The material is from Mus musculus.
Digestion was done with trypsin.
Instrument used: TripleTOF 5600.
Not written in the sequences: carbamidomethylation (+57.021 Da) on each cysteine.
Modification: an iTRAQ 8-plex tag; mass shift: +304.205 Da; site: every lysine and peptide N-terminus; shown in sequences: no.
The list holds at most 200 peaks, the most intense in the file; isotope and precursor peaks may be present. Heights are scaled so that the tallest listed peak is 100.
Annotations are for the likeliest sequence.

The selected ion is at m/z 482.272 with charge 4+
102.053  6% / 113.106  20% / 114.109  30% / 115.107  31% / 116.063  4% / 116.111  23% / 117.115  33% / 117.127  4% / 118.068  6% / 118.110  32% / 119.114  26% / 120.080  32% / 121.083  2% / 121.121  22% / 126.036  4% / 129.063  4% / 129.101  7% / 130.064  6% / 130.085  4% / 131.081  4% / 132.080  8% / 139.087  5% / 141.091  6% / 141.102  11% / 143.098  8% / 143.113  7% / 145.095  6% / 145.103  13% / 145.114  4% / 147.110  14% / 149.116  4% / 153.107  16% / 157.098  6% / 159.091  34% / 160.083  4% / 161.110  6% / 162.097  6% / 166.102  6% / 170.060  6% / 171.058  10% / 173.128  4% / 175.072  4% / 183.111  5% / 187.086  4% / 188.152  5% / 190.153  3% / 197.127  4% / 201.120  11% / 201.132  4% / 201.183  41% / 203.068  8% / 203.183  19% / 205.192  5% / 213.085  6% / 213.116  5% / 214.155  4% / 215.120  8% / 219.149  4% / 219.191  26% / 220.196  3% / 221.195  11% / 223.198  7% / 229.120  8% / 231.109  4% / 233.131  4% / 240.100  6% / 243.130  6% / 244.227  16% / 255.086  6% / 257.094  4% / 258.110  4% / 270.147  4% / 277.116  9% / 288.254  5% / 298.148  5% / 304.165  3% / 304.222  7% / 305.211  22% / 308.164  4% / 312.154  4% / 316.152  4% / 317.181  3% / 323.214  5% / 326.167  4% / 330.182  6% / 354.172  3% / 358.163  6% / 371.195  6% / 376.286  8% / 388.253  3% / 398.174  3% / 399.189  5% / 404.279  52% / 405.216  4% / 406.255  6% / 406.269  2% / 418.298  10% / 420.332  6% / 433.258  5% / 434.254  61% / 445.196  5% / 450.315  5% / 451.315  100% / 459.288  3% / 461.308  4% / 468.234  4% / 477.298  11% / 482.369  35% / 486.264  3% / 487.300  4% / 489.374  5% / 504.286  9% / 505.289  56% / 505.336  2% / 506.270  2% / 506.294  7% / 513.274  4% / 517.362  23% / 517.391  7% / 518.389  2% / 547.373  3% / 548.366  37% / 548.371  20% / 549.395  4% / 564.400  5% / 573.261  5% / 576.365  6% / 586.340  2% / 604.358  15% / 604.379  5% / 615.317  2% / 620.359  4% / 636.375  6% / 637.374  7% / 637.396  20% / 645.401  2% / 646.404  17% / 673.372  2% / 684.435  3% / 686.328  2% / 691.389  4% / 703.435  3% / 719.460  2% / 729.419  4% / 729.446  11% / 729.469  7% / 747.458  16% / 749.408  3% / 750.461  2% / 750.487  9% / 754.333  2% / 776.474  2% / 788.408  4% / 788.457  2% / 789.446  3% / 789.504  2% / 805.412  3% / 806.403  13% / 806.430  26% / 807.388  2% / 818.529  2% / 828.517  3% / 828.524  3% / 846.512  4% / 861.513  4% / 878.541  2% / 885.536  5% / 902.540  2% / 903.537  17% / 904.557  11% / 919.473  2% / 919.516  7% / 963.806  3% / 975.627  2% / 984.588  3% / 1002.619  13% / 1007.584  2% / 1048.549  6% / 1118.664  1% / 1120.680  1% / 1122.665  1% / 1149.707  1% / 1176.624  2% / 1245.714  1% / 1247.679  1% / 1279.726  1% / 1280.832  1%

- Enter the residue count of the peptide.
  It has 11 residues.

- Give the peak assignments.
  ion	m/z
y1	451.315
y2	637.396
y3	750.487
y4	878.541
y5	1007.584
y5^2	504.286
y6	1120.680
b1	434.254
b2	505.289
b3	604.358
b4	691.389
b5	806.430
b6	919.516
b7	1048.549
b8	1176.624
y2-NH3	620.359
y4-NH3	861.513
b3-H2O	586.340
b4-H2O	673.372
b5-H2O	788.408
a1	406.255
a2	477.298
a3	576.365
internal-SDL	316.152
internal-DLE	358.163
Imm-W	159.091
cleaved tag	305.211
reporter	113.106
reporter	114.109
reporter	115.107
reporter	116.111
reporter	117.115
reporter	118.110
reporter	119.114
reporter	121.121
b2+i	506.294

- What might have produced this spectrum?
  EAVSDLEQLWK, 99%

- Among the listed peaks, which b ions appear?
  b1, b2, b3, b4, b5, b6, b7 and b8.

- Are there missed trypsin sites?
  No, none.

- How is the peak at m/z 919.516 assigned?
  The signal at m/z 919.516 is annotated b6: the first 6 residues (EAVSDL), charge 1+.